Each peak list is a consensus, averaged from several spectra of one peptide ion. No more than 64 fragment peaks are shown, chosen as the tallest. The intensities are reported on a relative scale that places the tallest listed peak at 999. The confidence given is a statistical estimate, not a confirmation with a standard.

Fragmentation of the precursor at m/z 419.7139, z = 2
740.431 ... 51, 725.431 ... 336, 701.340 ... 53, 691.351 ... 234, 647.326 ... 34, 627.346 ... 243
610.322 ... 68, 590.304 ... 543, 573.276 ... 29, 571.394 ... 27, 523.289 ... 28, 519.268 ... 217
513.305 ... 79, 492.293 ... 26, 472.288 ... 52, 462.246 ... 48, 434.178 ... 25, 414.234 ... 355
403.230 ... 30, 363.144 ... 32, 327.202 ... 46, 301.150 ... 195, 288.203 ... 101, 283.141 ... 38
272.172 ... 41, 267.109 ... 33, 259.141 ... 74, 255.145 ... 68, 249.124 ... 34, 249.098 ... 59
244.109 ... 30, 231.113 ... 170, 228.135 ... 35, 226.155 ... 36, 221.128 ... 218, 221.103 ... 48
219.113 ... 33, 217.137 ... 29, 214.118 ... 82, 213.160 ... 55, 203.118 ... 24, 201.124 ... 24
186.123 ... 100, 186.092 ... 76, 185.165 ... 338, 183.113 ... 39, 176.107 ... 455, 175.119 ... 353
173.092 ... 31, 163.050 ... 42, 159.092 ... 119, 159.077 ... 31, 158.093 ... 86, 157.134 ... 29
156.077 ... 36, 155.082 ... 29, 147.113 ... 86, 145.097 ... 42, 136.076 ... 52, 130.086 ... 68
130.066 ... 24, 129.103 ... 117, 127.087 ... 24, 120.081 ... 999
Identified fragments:
mz,ion
120.08,imm(F)
145.10,int TA-CO
155.08,int TA-H2O
158.09,y1-NH3
159.09,imm(W)
173.09,int TA
175.12,y1
221.13,a2
231.11,b2-H2O
244.11,int GW
249.12,b2
259.14,y2-NH3
462.25,y3
519.27,y4
573.28,y5-NH3
590.30,y5
691.35,y6
Peptide matches:
#1 FTAGWTR, probability 99%
PTMs: none
Cleavages seen: 5 of 6
Order not fixed by the main ion series: W5-T6

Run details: Species sampled: Escherichia coli. Fragmentation type: HCD.